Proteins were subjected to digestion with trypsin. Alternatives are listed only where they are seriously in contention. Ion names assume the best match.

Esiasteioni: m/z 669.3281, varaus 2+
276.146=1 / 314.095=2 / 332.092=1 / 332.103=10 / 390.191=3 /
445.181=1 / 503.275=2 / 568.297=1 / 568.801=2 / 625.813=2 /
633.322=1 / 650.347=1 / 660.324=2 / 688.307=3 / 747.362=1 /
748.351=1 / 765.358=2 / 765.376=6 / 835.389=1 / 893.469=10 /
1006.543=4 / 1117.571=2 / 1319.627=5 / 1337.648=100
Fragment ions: 314.095 b3-H2O; 332.103 b3; 390.191 y3; 445.181 b4; 503.275 y4; 568.297 y9 2+; 625.813 y10 2+; 633.322 y5-NH3; 650.347 y5; 660.324 precursor-H2O 2+; 688.307 b6; 747.362 y6-H2O; 748.351 y6-NH3; 765.376 y6; 835.389 b7; 893.469 y7; 1006.543 y8; 1117.571 y9-H2O; 1337.648 precursor
Proposed peptide: SDEIKDFINEK (99%)
Modifications: none; Calculated monoisotopic mass: 1336.6511 Da; Matched intensity: 93%; Bond coverage: 8 of 10; Residues the ladder does not order: N9-K11